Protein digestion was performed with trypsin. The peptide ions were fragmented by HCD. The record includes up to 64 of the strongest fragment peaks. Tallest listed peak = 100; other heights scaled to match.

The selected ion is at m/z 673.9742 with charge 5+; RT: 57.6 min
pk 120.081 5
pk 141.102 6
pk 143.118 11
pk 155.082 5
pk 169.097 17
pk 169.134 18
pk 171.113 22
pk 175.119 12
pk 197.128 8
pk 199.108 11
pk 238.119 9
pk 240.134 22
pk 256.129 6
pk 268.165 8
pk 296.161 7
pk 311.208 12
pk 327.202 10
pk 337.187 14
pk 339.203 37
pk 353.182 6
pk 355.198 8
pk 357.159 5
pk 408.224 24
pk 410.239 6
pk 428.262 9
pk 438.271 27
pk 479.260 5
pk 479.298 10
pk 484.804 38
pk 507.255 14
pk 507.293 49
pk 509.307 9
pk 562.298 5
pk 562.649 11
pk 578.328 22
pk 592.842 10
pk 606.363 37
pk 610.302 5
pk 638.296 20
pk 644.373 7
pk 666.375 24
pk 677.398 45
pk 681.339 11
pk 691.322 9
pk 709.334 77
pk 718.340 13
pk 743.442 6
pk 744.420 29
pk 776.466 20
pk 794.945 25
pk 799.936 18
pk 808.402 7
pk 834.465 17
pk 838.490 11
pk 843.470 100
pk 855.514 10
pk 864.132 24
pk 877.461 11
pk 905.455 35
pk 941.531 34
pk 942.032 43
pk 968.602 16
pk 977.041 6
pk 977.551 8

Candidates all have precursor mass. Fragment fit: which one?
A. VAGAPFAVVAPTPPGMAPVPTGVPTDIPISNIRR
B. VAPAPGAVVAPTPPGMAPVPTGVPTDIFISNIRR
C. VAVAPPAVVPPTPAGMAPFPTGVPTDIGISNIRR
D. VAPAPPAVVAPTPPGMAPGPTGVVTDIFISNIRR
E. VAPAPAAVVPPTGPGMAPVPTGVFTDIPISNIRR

E fits best.

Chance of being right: 0.99
Assignments: immonium F 120.081 | int AP-CO 141.102 | a2 143.118 | int GP 155.082 | int AP 169.097 | int VP-CO 169.134 | b2 171.113 | y1 175.119 | int VP 197.128 | int PT 199.108 | int PTG-H2O 238.119 | int APA 240.134 | int PTG 256.129 | b3 268.165 | int PPT 296.161 | a4 311.208 | int APAP 337.187 | b4 339.203 | int PPTG 353.182 | int VPTG 355.198 | int PGMA 357.159 | int PAPAA 408.224 | y7 2+ 428.262 | int PAAVV 438.271 | a6 479.298 | y8 2+ 484.804 | int PPTGPG 507.255 | b6 507.293 | y15 3+ 562.649 | b7 578.328 | y10 2+ 592.842 | y11 2+ 666.375 | b8 677.398 | y13 2+ 744.420 | b9 776.466 | y14 2+ 794.945 | y15-H2O 2+ 834.465 | y7-NH3 838.490 | y15 2+ 843.470 | y7 855.514 | y25 3+ 864.132 | y17 2+ 941.531 | y17 2+ isotope 942.032 | y8 968.602 | y18 2+ 977.041 | y18 2+ isotope 977.551